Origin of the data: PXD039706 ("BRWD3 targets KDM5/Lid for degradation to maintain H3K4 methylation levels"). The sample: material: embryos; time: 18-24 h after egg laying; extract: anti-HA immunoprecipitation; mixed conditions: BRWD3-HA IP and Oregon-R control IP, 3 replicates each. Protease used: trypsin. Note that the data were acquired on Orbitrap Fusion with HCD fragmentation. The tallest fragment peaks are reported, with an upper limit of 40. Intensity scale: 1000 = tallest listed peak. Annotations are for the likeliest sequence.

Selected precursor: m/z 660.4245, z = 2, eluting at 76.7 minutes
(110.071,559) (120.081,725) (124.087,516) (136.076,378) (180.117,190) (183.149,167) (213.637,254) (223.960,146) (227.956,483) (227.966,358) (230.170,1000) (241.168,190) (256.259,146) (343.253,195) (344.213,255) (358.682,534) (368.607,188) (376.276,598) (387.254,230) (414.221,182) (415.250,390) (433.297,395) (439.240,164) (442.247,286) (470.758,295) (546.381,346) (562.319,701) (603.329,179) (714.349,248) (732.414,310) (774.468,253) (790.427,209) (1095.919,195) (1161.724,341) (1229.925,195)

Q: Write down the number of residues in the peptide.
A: The peptide has 8 residues.

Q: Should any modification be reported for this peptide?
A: Yes. Mods: a TMT 6/10/11-plex tag on the N-terminus and a TMT 6/10/11-plex tag on K8.

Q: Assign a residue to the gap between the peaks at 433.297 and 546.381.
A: A gap of 113.084 fits leucine or isoleucine (L/I), residue mass 113.084.

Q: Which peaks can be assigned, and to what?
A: 120.08 = Imm-F | 230.17 = whole tag | 344.21 = b1+ | 376.28 = y1+ | 387.25 = a2+ | 415.25 = b2+ | 433.30 = y2+ | 546.38 = y3+ | 562.32 = b3+ | 774.47 = b5+

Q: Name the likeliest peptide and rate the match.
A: (tmt)-NAFVLLGK(tmt) (99%)

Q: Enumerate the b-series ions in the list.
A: b1, b2, b3 and b5.

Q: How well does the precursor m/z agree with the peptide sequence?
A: Theoretical m/z = 660.4262, thus error = -2.6 ppm.

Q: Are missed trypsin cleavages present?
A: Zero.

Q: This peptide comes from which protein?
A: Uncharacterized protein DmX (Rbcn-3A, Q24593), residues 2030 to 2037.